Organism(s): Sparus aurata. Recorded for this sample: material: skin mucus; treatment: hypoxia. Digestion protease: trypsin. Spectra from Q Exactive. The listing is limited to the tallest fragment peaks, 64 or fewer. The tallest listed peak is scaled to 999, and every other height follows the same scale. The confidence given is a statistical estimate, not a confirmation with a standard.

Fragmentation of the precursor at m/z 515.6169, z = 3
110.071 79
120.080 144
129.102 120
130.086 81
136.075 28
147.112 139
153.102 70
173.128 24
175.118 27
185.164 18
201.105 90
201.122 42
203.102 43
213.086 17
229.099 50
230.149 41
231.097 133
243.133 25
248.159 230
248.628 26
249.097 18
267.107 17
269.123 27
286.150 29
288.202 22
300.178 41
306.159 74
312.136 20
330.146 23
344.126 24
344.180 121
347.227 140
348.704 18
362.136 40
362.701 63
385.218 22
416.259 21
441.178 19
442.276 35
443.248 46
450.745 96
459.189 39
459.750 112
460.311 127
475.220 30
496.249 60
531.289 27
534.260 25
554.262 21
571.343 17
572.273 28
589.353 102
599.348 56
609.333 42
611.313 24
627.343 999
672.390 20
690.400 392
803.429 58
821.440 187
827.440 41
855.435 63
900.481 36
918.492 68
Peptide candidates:
#1 ERLDLPMTEIVTK: almost certain, 99%
Formula: C67H117N17O22S | Monoisotopic mass: 1543.8280 Da | Error: +0.6 ppm | Bonds covered: 9 of 12 | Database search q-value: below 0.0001 | From protein: E1 ubiquitin-activating enzyme (uba1, A0A671UQN0) | Taxon: Sparus aurata | Measured neutral mass: 1543.829 Da | Order not shown by the fragments: E1-R2, L3-L5
Annotation:
110.071 79 ?
120.080 144 ?
129.102 120 y(1)-H2O
130.086 81 y(1)-NH3
136.075 28 ?
147.112 139 y(1)
153.102 70 ?
173.128 24 VT-CO internal
175.118 27 ?
185.164 18 ?
201.105 90 PM-CO internal
201.122 42 VT internal
203.102 43 TE-CO internal
213.086 17 TE-H2O internal
229.099 50 PM internal
230.149 41 y(2)-H2O
231.097 133 TE internal
243.133 25 EI internal
248.159 230 y(2)
248.628 26 b(4)-H2O++
249.097 18 ?
267.107 17 ?
269.123 27 b(2)-NH3
286.150 29 b(2)
288.202 22 ?
300.178 41 ?
306.159 74 ?
312.136 20 PMT-H2O internal
330.146 23 PMT internal
344.126 24 MTE-H2O internal
344.180 121 TEI internal
347.227 140 y(3)
348.704 18 ?
362.136 40 MTE internal
362.701 63 b(6)++
385.218 22 RLD internal
416.259 21 ?
441.178 19 ?
442.276 35 ?
443.248 46 TEIV internal
450.745 96 y(8)-H2O++
459.189 39 PMTE internal
459.750 112 y(8)++
460.311 127 y(4)
475.220 30 MTEI internal
496.249 60 b(4)-H2O
531.289 27 ?
534.260 25 b(9)-H2O++
554.262 21 ?
571.343 17 y(5)-H2O
572.273 28 PMTEI internal
589.353 102 y(5)
599.348 56 a(5)
609.333 42 b(5)-H2O
611.313 24 ?
627.343 999 b(5)
672.390 20 y(6)-H2O
690.400 392 y(6)
803.429 58 y(7)-H2O
821.440 187 y(7)
827.440 41 a(7)
855.435 63 b(7)
900.481 36 y(8)-H2O
918.492 68 y(8)